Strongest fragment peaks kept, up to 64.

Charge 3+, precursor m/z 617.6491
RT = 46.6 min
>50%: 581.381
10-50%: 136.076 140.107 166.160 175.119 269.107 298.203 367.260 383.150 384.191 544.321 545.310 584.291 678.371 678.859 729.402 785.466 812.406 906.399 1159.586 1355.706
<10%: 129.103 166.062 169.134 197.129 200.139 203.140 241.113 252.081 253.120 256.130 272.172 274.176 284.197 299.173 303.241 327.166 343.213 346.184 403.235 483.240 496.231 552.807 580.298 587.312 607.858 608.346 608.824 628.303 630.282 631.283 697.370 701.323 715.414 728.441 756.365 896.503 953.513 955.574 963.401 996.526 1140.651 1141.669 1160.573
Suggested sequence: MHNIPVYK[Propionyl]DITHGNR
Estimated probability: 90%
PTMs: propionylation on K8
Calculated mass: 1849.9257 Da
Precursor error: -0.1 ppm
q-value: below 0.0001
Source protein: Large ribosomal subunit protein mL49 (MRPL49, Q13405)
Location: 91-105
Protein's organism: Homo sapiens
Neutral mass: 1849.925 Da
Residues whose order the peaks leave open: M1-H2, P5-V6, G13-N14
Ion assignments:
136.076: immonium Y
175.119: y1
241.113: a2
269.107: b2
346.184: y3
383.150: b3
483.240: y4
496.231: b4
580.298: y9^2
584.291: y5
697.370: y6
812.406: y7
996.526: y8
1159.586: y9
1355.706: y11

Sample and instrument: Taxonomy: Homo sapiens. Recorded for this sample: strain: U2OS; material: cells (histone gel bands from total extract). Peptides were generated by digestion with trypsin. Spectra were acquired by HCD fragmentation; the instrument was Q Exactive HF.